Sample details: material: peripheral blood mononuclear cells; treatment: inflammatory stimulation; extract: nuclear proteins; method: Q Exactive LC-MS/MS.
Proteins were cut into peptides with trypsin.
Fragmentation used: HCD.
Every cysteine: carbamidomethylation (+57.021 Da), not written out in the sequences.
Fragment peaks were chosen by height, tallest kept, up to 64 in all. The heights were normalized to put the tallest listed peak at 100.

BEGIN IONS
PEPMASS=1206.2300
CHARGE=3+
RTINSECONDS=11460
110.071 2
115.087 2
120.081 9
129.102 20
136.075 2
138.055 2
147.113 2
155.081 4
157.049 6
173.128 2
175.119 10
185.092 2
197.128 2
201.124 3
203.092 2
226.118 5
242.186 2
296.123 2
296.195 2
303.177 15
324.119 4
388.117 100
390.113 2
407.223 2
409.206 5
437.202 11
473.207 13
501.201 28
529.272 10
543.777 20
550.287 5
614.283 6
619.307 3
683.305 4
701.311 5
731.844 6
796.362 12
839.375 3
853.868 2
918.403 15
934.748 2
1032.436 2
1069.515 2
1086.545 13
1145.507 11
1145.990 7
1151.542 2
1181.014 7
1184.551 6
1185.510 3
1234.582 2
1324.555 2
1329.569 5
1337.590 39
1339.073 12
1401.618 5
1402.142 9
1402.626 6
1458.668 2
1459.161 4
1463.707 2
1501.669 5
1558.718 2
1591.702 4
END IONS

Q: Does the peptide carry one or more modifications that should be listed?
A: Nope.

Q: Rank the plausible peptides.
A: QEMLLSLKPSEAPELDEDEGFGDWSQRPEQR
Chance of being right: 0.99

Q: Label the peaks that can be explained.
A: y23^2+ 1337.590; y8^2+ 543.777; y15^2+ 918.403; y2 303.177; y8 1086.545; y13^2+ 796.362; y19^2+ 1145.507; y4 529.272; y1 175.119; imm F 120.081; y20^2+ 1181.014; y12^2+ 731.844; b25^2+ 1402.626; y9-17 1184.551; y26^2+ 1501.669; y24^2+ 1401.618; y13 1591.702; LS internal 201.124; y8-17 1069.515; y17^2+ 1032.436; PS internal 185.092; LS-28 internal 173.128; y14^2+ 853.868; LK internal 242.186; y6^2+ 407.223